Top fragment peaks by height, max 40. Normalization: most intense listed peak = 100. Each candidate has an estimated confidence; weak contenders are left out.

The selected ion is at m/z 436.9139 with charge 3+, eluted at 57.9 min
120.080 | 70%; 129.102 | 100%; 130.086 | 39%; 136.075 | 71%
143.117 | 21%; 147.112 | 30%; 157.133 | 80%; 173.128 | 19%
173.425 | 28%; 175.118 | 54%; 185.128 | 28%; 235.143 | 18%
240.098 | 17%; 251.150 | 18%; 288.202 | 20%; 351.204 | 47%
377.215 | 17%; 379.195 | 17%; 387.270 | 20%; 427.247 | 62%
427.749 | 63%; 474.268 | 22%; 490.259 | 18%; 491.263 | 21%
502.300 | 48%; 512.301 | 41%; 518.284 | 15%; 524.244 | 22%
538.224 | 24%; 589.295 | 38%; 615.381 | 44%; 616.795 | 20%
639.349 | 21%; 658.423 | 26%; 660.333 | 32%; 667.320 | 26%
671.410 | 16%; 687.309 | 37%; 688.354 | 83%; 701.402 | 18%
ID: GDIHDIGKNIVK
Posterior probability: 0.90
Molecular formula: C57H97N17O18; Precursor mass error: +0.1 ppm; Neutral mass: 1307.720 Da; Order not shown by the fragments: G1-I3, H4-D5, G7-V11
Assigned peaks: 147.112 y(1), 658.423 y(6), 512.301 y(9)++, 538.224 b(5), 129.102 y(1)-H2O, 130.086 y(1)-NH3

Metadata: Sample conditions: material: cell lysate; treatment: vehicle (DMSO); time: 4 h. The digestion used trypsin. The instrument was Orbitrap Fusion.